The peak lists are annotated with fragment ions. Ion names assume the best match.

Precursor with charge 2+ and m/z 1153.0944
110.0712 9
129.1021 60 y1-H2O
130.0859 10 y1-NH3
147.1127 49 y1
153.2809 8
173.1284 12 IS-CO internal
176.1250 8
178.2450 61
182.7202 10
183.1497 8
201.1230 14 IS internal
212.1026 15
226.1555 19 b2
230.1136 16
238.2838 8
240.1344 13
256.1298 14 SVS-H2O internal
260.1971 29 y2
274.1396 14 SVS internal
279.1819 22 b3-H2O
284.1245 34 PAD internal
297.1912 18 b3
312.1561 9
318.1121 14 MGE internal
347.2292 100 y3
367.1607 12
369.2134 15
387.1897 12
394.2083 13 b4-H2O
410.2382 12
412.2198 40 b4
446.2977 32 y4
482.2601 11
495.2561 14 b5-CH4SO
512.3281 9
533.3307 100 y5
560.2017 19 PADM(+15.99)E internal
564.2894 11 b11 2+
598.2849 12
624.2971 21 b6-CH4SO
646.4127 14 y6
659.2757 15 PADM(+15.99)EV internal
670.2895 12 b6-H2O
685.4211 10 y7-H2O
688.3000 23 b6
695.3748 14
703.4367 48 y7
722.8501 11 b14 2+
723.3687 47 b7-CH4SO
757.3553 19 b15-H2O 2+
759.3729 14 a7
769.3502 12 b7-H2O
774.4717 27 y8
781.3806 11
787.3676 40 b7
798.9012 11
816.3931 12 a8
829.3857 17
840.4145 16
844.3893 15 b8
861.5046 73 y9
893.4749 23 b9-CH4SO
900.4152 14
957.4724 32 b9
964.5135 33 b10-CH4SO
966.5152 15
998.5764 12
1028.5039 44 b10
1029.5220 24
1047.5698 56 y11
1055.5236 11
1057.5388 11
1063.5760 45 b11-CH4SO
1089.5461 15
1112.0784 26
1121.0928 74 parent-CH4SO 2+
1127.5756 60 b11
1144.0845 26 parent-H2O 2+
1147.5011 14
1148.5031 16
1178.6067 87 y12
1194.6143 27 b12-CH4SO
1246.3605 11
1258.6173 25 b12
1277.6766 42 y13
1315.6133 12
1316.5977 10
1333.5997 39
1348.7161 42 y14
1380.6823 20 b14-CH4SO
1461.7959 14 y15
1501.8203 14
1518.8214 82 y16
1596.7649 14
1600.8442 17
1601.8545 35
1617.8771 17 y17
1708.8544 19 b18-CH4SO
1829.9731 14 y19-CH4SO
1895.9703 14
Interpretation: KPADM(+15.99)EVGLAVMGESAGISVSIK - 0.99
PTMs: oxidation on M5
Precursor error: +1.6 ppm
Backbone bonds with an ion: 19 of 22
Neutral mass: 2304.174 Da

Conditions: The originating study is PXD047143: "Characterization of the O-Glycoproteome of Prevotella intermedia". Species: Prevotella intermedia ATCC 25611 = DSM 20706. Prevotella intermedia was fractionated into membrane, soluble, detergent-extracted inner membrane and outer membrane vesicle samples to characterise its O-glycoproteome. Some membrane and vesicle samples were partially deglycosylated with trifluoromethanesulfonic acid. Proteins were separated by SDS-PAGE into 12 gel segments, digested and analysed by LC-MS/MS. Experimental condition: strain: ATCC 25611. For digestion, trypsin was used. Acquisition instrument: Orbitrap Fusion Lumos.